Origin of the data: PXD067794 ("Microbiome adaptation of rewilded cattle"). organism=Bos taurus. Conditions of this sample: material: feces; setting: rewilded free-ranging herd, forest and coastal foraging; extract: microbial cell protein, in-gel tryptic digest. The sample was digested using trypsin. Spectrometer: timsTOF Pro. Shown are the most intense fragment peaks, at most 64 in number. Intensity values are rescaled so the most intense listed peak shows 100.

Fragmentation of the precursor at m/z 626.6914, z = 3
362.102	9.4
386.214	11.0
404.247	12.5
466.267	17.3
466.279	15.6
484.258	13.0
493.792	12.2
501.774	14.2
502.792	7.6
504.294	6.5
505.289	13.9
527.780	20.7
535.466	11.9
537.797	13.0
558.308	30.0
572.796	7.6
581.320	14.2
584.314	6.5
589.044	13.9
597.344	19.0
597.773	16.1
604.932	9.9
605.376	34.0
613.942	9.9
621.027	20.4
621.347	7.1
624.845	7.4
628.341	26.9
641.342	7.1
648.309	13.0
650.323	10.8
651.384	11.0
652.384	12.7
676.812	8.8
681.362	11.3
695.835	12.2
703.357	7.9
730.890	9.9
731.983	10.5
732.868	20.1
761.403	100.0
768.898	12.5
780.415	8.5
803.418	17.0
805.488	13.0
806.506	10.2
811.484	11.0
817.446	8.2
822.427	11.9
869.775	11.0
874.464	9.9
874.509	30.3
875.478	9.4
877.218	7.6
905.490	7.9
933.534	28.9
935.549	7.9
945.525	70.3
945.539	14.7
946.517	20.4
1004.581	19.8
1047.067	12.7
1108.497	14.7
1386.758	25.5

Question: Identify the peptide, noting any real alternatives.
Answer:
- KFM[Oxidation]PAGLIAGASLLM[Oxidation]VVK - confident

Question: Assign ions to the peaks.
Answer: 761.403 b7, 945.525 b9, 605.376 y5, 933.534 y9, 628.341 b13-H2O++, 1386.758 b14, 621.027 precursor-NH3+++, 1004.581 y10, 501.774 b10++, 648.309 b6, 805.488 y7, 493.792 y10-H2O++, 875.478 y17++, 502.792 y10++, 584.314 b6-CH4SO